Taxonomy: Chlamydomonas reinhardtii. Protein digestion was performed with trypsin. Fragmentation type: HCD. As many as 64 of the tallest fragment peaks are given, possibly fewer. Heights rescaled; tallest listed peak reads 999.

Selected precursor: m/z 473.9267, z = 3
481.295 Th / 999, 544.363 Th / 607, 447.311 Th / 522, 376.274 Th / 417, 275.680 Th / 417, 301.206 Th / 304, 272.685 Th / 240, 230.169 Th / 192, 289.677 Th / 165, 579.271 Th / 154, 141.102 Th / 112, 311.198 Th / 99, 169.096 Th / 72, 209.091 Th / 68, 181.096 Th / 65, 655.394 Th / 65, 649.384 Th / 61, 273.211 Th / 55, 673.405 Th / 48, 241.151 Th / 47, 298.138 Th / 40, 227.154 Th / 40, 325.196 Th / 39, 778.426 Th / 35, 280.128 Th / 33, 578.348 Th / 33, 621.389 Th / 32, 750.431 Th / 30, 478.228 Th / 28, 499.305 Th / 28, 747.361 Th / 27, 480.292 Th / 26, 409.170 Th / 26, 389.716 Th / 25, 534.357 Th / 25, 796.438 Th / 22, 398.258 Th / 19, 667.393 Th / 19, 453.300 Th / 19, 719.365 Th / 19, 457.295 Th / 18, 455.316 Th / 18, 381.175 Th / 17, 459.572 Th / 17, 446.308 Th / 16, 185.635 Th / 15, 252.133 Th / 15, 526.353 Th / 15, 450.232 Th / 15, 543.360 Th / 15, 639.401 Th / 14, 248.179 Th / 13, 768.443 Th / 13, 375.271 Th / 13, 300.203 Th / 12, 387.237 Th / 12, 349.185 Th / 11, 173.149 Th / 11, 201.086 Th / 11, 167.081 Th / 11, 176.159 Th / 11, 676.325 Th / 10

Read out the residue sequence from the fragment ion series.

Precursor record: m/z 473.9267 | charge 3+ | neutral mass 1418.758 Da.

y ladder from the C-terminus, baseline water + proton = 19.018:
y1 376.274: +357.256 = K(+229.16)
y2 447.311: +71.037 = A
y3 544.363: +97.052 = P
y4 673.405: +129.042 = E
From the last y ion to the intact peptide (MH+): 746.36 = an unread stretch

b ladder (N-terminus first), start = proton (1.007):
b1 301.206: +300.199 = A with the terminal +229.16
b2 398.258: +97.052 = P
b3 579.271: +181.013 = T(+79.97)
b4 676.325: +97.054 = P
b5 747.361: +71.036 = A

The assignment is (tmt)-APT(ph)PAEPAK(tmt), and calculation gives its mass as 1418.758 Da.

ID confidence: high, 99%
Peaks accounted for: internal PA-CO = 141.10 | internal PA = 169.10 | internal AE = 201.09 | whole tag = 230.17 | y3 2+ = 272.69 | a1 = 273.21 | internal PAE-H2O = 280.13 | internal PAE = 298.14 | b1 = 301.21 | y1 = 376.27 | b2 = 398.26 | y2 = 447.31 | b3-H3PO4 = 481.30 | y3-H2O = 526.35 | y3 = 544.36 | b4-H3PO4 = 578.35 | b3 = 579.27 | b5-H3PO4 = 649.38 | y4-H2O = 655.39 | y4 = 673.41 | b4 = 676.33 | a5 = 719.37 | b5 = 747.36 | b6-H3PO4 = 778.43